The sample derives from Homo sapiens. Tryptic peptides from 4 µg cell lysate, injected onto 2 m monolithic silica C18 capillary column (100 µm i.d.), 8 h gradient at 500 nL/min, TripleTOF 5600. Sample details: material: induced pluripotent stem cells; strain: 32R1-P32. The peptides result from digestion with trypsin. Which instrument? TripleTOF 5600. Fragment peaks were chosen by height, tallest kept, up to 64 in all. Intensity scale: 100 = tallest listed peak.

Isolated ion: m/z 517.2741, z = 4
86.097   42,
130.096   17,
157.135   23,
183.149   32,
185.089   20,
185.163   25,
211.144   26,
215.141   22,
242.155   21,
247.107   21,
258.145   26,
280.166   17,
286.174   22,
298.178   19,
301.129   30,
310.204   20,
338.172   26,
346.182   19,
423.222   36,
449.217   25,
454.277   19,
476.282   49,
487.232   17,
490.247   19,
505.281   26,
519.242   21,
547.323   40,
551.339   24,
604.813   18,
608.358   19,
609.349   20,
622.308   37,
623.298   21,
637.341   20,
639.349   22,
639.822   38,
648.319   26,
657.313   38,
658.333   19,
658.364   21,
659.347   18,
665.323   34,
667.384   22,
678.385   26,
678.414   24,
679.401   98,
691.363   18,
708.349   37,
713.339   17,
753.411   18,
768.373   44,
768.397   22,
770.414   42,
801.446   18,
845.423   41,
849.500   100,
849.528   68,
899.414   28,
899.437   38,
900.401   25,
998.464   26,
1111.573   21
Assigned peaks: 768.373 [y7] | 86.097 [imm(L/I)] | 639.822 [y12-NH3²⁺] | 899.414 [y8] | 258.145 [b2] | 551.339 [y5] | 1111.573 [y10] | 454.277 [y4] | 608.358 [y6] | 658.333 [b6] | 604.813 [y11²⁺] | 753.411 [b7-H2O]
Match: EKGETLLSPLVMC(cam)GPHGLK
Conf.: very high
Runners-up: nothing close
Mods: carbamidomethylation on C13
Elemental formula: C90H152N24O27S2
Precursor error: -1.3 ppm
Matched intensity: 18%
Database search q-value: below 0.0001
Species: Homo sapiens
Stretches of unproven order: E1-K2, G3-L6, L7-S8, L10-V11, H16-K19